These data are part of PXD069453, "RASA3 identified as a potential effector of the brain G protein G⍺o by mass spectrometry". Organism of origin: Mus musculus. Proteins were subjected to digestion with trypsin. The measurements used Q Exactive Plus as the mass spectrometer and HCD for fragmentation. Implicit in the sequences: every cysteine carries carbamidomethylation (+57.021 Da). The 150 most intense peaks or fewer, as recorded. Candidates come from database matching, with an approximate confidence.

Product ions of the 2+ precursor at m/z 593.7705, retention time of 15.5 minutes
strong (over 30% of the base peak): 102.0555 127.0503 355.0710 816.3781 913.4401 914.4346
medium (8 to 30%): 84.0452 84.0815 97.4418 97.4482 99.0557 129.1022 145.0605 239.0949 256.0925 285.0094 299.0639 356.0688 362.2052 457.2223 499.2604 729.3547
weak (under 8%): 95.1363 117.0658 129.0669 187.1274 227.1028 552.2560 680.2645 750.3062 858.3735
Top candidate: GSEPSTEHSQK, 0.99
Mods: none
Chemical formula: C47H75N15O21
Calculated monoisotopic mass: 1185.5262 Da
Precursor mass error: +0.2 ppm
Share of listed intensity explained: 66%
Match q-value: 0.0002
Labelled peaks: 913.44 [y8], 102.06 [immonium E], 127.05 [b2-H2O], 816.38 [y7], 145.06 [b2], 256.09 [b3-H2O], 457.22 [y8++], 729.35 [y6], 362.21 [y3], 499.26 [y4], 84.05 [immonium E-H2O], 129.10 [y1-H2O], 84.08 [immonium K-NH3], 117.07 [a2], 227.10 [int EP]